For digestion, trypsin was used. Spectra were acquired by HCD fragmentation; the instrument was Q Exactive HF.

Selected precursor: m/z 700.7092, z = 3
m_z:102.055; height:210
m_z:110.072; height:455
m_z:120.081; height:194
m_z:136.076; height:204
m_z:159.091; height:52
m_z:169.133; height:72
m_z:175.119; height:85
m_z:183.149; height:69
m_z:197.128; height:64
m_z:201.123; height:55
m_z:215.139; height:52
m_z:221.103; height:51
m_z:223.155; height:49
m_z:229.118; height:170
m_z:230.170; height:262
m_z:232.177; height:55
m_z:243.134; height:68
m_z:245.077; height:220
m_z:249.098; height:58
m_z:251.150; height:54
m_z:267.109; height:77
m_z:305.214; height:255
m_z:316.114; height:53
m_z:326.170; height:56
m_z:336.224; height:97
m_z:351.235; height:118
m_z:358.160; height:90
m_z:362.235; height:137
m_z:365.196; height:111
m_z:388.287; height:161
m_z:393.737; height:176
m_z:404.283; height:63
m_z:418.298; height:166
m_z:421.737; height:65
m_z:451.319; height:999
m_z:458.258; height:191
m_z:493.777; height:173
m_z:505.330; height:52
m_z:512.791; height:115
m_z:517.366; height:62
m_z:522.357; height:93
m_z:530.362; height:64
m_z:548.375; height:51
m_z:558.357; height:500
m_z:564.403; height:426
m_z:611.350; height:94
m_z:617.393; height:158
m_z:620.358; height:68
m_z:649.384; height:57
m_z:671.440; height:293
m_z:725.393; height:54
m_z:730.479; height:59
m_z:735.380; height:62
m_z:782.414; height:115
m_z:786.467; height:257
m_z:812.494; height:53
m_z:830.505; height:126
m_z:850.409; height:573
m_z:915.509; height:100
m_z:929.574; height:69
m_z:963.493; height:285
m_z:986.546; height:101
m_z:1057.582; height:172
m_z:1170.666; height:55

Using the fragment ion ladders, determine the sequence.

Since the precursor at m/z 700.7092 has charge 3+, its neutral mass is 2099.106 Da.

From the C-terminus, the y series, with water plus one proton (19.018) as its origin:
y1 451.319: +432.301 = K(+304.21)
y2 611.350: +160.031 = C(+57.02)
y3 725.393: +114.043 = N
y4 782.414: +57.021 = G
MH+ - last y ion: 1317.70 = an unread stretch

In the b series, reading runs from the N-terminus and begins at a proton (1.007):
b1 418.298: +417.291 = L/I with the terminal +304.21
b2 505.330: +87.032 = S
b3 620.358: +115.028 = D
b4 735.380: +115.022 = D
b5 850.409: +115.029 = D
b6 963.493: +113.084 = L/I

The complement of y 782.414 lies 355.21 from b 963.493: an unread stretch

From these steps alone: [+304.2071]-LSDDDL<gap 355.21>GNC[+57.0215]K[+304.2071]. Leu and Ile weigh the same, so both are written L.

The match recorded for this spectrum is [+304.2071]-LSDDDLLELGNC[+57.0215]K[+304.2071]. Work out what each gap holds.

LEL accounts for the 355.21 gap (calc. 355.211).
Its calculated mass is 2099.107 Da, and the precursor gives 2099.106.

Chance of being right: 0.99
Identified fragments: y(1)+ 451.319; y(2)+ 611.350; y(3)+ 725.393; y(4)+ 782.414; b(1)+ 418.298; b(2)+ 505.330; b(3)+ 620.358; b(4)+ 735.380; b(5)+ 850.409; b(6)+ 963.493; immonium E 102.055; intact tag 305.214
Further peaks fit a co-eluting peptide: [+304.2071]-GPVIDEAALVEHLK[+304.2071] [z=3] - b(3)+ 558.357; y(2)+ 564.403; b(4)+ 671.440; b(5)+ 786.467; y(4)+ 830.505; b(6)+ 915.509; y(5)+ 929.574; b(7)+ 986.546; b(8)+ 1057.582; b(9)+ 1170.666